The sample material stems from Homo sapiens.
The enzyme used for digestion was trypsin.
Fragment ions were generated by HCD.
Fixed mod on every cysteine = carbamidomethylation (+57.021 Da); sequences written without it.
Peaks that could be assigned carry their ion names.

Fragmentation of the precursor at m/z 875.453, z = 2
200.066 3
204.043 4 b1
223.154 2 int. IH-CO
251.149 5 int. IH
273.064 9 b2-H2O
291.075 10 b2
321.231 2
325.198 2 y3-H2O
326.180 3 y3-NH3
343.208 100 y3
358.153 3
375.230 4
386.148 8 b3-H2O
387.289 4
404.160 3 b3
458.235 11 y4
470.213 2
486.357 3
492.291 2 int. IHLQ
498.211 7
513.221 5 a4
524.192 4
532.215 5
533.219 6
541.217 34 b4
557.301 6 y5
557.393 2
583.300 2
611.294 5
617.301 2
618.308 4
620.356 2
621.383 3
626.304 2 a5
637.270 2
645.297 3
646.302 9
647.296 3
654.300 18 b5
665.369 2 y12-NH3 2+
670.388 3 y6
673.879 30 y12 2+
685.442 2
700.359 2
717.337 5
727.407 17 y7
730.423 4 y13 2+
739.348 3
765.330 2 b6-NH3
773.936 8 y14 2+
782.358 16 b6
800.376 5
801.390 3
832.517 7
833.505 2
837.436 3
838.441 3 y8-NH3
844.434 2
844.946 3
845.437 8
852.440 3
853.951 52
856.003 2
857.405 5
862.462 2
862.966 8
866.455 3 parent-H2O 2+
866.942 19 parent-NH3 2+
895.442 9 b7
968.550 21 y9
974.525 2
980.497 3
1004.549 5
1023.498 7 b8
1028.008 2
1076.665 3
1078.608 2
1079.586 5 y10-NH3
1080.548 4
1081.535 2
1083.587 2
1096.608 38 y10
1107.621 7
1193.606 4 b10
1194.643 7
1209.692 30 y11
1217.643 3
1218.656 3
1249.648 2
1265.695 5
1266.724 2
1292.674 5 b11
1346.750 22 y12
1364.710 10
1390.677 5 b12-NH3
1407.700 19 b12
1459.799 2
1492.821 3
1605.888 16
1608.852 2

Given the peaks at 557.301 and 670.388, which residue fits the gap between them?
Spacing 113.087 -> leucine or isoleucine (L/I), residue mass 113.084.

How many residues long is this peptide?
Residues: 15.

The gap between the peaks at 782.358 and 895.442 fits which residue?
The residue matching the gap of 113.084 is leucine or isoleucine (L/I), residue mass 113.084.

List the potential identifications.
(+43.01)-CSIHLQLQGLVDPAR
Estimated confidence: 99%
Other possibilities: nothing close

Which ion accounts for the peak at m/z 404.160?
The peak at m/z 404.160 belongs to b3, i.e. the first 3 residues (CSI), charge 1+.

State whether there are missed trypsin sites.
Missed sites: 0.